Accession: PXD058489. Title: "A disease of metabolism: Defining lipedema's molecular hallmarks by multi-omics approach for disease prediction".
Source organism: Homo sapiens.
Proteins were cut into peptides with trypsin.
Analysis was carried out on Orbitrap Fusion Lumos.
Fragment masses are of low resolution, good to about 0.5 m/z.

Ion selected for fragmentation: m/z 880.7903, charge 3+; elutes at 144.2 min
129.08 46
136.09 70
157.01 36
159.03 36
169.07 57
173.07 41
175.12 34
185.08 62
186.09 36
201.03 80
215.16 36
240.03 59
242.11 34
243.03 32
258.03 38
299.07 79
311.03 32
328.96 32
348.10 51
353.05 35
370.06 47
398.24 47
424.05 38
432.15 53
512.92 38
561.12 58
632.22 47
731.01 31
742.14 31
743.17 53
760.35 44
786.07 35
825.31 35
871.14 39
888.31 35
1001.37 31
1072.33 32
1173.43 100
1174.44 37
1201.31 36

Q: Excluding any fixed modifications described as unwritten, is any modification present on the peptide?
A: Negative.

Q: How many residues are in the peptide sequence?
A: Its length is 24 residues.

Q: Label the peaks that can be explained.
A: a2 (157.01); y3++ (159.03); b2 (185.08); y2-H2O (242.11); b3 (299.07); b4 (398.24); y4 (432.15); y5 (561.12); y6 (632.22); y7 (760.35); y8 (888.31); y9 (1001.37)

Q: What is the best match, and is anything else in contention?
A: LANVFEQPVAEQIEAIQQAEDGLK [firm, 99%]

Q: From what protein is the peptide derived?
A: Nesprin-1 (SYNE1, Q8NF91), residues 6511 to 6534.

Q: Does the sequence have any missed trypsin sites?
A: None present.

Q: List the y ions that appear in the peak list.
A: y3, y4, y5, y6, y7, y8 and y9.

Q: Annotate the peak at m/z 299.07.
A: Identity of m/z 299.07: b3 - the first 3 residues (LAN), charge 1+.